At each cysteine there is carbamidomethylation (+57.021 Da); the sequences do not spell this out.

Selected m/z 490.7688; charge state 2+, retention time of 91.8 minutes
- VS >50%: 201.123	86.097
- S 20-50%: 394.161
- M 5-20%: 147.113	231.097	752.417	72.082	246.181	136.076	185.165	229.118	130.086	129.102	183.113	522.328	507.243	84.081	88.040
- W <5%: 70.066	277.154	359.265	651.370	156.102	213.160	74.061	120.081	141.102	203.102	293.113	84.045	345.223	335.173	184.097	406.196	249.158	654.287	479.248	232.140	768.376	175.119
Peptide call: DLTEYLVK
How sure: secure
Elemental formula: C45H73N9O15 | Theoretical neutral mass: 979.5226 Da | Intensity explained: 89% | Bond coverage: 6 of 7 | Precursor neutral mass: 979.523 Da | Order not fixed by the main ion series: D1-L2
Ions assigned:
147.113  y(1) +K
246.181  y(2) +V
359.265  y(3) +L
522.328  y(4) +Y
651.370  y(5) +E
752.417  y(6) +T
229.118  b(2) +DL
129.102  y(1)-18
130.086  y(1)-17
88.040  a(1)
201.123  a(2)
185.165  int LV-28
203.102  int TE-28
213.160  int LV
231.097  int TE
249.158  int YL-28
277.154  int YL
293.113  int EY
394.161  int TEY
406.196  int EYL
507.243  int LTEY
72.082  Imm-V
74.061  Imm-T
84.045  Imm-E-18
84.081  Imm-K-17
86.097  Imm-L/I
136.076  Imm-Y

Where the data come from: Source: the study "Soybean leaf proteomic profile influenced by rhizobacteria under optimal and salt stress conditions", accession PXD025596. Sample from Glycine max. Recorded for this sample: material: leaf; setting: growth chamber, vermiculite; time: 28 days after planting. Cleavage enzyme: trypsin. Spectra from Q Exactive HF.